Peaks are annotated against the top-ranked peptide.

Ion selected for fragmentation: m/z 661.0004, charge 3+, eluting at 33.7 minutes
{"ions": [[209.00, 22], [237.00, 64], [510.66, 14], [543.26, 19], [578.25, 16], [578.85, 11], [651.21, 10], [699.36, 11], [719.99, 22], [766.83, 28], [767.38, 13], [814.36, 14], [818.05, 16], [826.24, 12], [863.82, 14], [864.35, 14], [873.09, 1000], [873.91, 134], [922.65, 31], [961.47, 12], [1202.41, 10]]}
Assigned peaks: {"y5": 543.26, "y7": 699.36, "y8": 814.36, "y9": 961.47, "y14(2+)": 766.83, "y16(2+)": 873.09, "y17(2+)": 922.65, "b2": 237.00, "b13(2+)": 719.99, "a2": 209.00}
Putative peptide: HVPDTFEGHFDGVPVISK (0.99)
Formula: C91H133N23O27; Calculated monoisotopic mass: 1979.9741 Da; Error: +2.6 ppm; Protein match: Inter-alpha-trypsin inhibitor heavy chain H2 (ITIH2, P19823); Location: 225-242; Organism: Homo sapiens; Neutral mass: 1979.979 Da; Specificity: one end was not made by the enzyme; Order not shown by the fragments: P3-D4, T5-H9, G12-V13, P14-K18

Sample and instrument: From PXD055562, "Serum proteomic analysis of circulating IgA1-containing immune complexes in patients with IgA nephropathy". Species: Homo sapiens. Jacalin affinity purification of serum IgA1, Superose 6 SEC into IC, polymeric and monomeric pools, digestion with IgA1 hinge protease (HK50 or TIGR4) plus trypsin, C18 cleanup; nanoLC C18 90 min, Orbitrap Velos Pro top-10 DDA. Conditions of this sample: material: blood serum; extract: monomeric IgA1 fraction. Digested with trypsin. Acquisition was done on LTQ Orbitrap Velos. Fragment masses are of low resolution, good to about 0.5 m/z.